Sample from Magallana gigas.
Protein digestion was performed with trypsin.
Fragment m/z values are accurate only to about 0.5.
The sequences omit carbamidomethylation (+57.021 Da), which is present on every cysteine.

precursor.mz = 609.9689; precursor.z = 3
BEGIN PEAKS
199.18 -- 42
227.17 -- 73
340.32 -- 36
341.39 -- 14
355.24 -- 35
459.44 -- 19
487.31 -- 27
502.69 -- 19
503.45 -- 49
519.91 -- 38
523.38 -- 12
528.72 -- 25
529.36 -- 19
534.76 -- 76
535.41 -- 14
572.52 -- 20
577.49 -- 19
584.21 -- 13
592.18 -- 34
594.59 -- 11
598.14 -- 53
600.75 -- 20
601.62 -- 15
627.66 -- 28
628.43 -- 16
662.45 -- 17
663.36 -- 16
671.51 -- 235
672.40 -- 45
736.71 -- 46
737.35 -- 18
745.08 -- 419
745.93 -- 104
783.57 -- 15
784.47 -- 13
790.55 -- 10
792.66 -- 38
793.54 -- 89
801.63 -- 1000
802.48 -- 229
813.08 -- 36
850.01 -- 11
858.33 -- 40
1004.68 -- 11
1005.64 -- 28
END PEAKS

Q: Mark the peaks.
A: y10++ 519.91 | y12++ 627.66 | y13++ 671.51 | y14++ 745.08 | y15++ 801.63 | y15+++ 534.76 | b2+ 227.17 | b3+ 340.32 | b4+ 487.31 | b15++ 813.08 | y6-H2O+ 592.18 | a2+ 199.18

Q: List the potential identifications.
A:
1. LLLFSTDSGFHYAGDGK - near certain

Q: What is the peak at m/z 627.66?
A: m/z: 627.66 | Ion: y12++ | Description: the last 12 residues (TDSGFHYAGDGK), charge 2+

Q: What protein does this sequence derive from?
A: Integrin beta (A0A8W8M579), residues 12 to 28 (other genes whose proteins hold it: 2).